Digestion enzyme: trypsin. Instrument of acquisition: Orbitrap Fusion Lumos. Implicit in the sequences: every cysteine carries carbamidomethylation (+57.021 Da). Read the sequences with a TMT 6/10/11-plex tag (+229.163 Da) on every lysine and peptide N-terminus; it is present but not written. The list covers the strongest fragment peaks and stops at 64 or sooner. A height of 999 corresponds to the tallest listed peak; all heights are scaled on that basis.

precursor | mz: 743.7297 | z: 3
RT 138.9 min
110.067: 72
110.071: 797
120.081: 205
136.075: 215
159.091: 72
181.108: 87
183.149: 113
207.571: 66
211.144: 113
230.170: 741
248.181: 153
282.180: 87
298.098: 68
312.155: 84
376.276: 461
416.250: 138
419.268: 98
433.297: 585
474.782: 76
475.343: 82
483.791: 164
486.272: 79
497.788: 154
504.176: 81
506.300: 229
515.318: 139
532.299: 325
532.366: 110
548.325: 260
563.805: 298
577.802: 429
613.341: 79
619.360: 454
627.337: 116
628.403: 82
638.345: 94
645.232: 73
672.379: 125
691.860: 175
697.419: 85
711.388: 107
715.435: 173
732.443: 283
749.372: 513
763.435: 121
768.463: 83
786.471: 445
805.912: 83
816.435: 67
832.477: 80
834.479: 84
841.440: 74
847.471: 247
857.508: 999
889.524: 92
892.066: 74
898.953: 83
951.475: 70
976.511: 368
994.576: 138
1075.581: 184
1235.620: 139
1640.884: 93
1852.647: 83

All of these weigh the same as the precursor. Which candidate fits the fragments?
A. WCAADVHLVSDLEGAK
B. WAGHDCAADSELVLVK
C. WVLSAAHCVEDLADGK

Candidate C. Matched ions (b and y): 2 for A, 3 for B and 24 for C.

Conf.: very high, 99%
Identified fragments:
110.071	imm H
159.091	imm W
230.170	whole tag
298.098	HC internal
376.276	y1
416.250	b1
433.297	y2
497.788	b7²⁺
504.176	CVED internal
515.318	b2
548.325	y3
577.802	b8²⁺
619.360	y4
627.337	b9²⁺
628.403	b3
691.860	b10²⁺
697.419	b4-H2O
715.435	b4
732.443	y5
749.372	b11²⁺
768.463	b5-H2O
786.471	b5
805.912	b12²⁺
841.440	b13²⁺
847.471	y6
857.508	b6
898.953	b14²⁺
976.511	y7
994.576	b7
1075.581	y8
1235.620	y9